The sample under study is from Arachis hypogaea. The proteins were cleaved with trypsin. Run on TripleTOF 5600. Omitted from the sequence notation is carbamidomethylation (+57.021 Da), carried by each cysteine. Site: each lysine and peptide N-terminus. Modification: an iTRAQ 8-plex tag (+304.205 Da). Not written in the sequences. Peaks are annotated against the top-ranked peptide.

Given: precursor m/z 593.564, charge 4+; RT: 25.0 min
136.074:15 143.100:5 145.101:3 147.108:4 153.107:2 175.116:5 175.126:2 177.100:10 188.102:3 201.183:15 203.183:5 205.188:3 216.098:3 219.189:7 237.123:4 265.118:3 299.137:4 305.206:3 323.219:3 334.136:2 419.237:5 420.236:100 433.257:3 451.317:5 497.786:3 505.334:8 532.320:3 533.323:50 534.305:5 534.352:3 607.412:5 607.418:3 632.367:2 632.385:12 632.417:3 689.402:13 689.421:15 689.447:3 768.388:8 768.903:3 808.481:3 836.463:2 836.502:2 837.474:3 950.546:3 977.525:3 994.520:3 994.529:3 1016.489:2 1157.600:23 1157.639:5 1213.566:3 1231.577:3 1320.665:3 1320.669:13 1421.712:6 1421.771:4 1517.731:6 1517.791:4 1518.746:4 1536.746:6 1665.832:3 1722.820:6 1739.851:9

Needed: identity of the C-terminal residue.
Arginine, R.

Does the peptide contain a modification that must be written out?
Negative.

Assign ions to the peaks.
mz,ion
420.236,b1+
533.323,b2+
1157.600,y6+
136.074,Imm-Y
689.421,b4+
1320.669,y7+
632.385,b3+
1739.851,y11+
505.334,a2+
768.388,y9++
1421.712,y8+
1517.731,y9-H2O+
1722.820,y11-NH3+
175.116,y1+
237.123,int. TY-CO
1518.746,y9-NH3+
188.102,int. NT-CO
607.418,y2+
977.525,y5-NH3+
265.118,int. TY
216.098,int. NT
994.529,y5+
1665.832,y10-NH3+
433.257,y4++
497.786,y5++

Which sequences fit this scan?
DIVGFNTYYEEEKR
Conf.: very high

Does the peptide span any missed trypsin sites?
Missed after K13; count 1.

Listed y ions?
y1, y2, y4, y5, y6, y7, y8, y9 and y11.

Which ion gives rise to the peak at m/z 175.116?
m/z 175.116 represents y1+, namely the last residue (R), charge 1+.